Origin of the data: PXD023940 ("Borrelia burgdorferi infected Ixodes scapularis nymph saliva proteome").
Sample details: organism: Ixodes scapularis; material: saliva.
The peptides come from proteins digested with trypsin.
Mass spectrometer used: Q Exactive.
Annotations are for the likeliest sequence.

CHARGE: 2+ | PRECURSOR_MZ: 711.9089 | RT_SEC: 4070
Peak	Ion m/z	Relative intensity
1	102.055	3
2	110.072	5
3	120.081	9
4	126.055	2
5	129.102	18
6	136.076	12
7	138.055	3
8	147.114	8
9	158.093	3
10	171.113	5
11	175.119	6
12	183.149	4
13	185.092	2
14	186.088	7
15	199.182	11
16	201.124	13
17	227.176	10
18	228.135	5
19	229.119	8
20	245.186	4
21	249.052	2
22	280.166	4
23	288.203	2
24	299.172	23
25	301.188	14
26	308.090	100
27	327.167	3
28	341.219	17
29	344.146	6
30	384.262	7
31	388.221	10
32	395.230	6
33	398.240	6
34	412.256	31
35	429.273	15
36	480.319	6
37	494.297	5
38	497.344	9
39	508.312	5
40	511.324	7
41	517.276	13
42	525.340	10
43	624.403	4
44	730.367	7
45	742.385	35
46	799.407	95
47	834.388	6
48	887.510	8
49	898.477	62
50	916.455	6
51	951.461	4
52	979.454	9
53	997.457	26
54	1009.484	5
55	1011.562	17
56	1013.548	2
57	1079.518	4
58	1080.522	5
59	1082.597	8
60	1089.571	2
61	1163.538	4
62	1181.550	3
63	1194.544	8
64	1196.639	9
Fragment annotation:
ion	m/z
y1	175.119
y5	517.276
y7	742.385
y8	799.407
y9	898.477
y10	1011.562
y11	1082.597
y12	1196.639
b2	227.176
b3	341.219
b4	412.256
b5	525.340
b6	624.403
y1-NH3	158.093
b4-NH3	395.230
b5-NH3	508.312
a2	199.182
a4	384.262
a5	497.344
internal NA	186.088
internal LN	228.135
internal LNA	299.172
internal NALV	398.240
Sequences that fit:
1. LLNALVGPQPGSTR (high)
Modifications: none
Molecular formula: C62H107N19O19
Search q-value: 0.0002
Order taken from the database: P8-Q9, P10-T13